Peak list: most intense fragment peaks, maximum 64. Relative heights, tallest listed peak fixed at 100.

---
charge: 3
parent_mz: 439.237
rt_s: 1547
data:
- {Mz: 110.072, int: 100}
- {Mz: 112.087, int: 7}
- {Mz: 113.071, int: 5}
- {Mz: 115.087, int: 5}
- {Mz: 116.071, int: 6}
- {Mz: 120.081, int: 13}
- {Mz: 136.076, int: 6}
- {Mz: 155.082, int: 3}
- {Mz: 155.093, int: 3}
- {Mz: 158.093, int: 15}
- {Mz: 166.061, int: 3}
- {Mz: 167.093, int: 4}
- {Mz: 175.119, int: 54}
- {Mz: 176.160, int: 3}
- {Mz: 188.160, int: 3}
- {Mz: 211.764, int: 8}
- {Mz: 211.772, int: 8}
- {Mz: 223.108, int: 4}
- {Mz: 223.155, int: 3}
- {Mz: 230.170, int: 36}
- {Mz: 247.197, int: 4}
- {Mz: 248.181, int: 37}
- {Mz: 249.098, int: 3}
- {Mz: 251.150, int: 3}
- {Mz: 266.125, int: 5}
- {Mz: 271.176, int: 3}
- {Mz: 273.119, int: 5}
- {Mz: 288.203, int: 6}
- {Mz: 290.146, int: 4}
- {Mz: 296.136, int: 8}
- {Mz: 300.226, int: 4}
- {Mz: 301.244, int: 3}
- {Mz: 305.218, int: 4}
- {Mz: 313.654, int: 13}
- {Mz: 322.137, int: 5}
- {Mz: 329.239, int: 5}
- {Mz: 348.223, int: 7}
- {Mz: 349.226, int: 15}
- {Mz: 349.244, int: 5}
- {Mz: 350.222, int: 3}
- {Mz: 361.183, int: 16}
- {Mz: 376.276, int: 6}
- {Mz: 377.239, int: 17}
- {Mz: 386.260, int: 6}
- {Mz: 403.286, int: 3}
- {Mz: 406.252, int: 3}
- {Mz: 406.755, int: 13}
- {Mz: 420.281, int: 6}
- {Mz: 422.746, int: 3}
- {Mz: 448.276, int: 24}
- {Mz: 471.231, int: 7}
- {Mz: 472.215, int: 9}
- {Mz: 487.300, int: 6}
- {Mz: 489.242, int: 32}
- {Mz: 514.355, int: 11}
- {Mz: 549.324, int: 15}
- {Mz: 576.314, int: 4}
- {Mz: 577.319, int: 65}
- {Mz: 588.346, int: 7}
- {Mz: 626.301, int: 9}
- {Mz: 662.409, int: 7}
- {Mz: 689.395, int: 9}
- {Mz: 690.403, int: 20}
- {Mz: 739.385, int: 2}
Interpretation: [TMT6plex]-FAELHQADR (prob. 99%)
Elemental formula: C55[13C]4H91N16[15N]O17 | Matched intensity: 67% | Stretches of unproven order: none
Assignments:
| m/z | ion |
|---|---|
| 110.072 | imm. H |
| 112.087 | imm. R-NH3 |
| 120.081 | imm. F |
| 158.093 | y1-NH3 |
| 175.119 | y1 |
| 223.155 | internal LH-CO |
| 230.170 | intact tag |
| 251.150 | internal LH |
| 266.125 | internal HQ |
| 273.119 | y2-NH3 |
| 290.146 | y2 |
| 313.654 | y5++ |
| 349.244 | a1 |
| 361.183 | y3 |
| 377.239 | b1 |
| 420.281 | a2 |
| 448.276 | b2 |
| 471.231 | y4-H2O |
| 472.215 | y4-NH3 |
| 489.242 | y4 |
| 549.324 | a3 |
| 577.319 | b3 |
| 626.301 | y5 |
| 662.409 | a4 |
| 690.403 | b4 |
| 739.385 | y6 |

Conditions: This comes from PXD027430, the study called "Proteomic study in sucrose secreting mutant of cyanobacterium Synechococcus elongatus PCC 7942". Organism: Synechococcus elongatus PCC 7942 = FACHB-805. Recorded for this sample: strain: PCC 7942. Digestion enzyme: trypsin. The mass spectrometer used for acquisition was Q Exactive HF.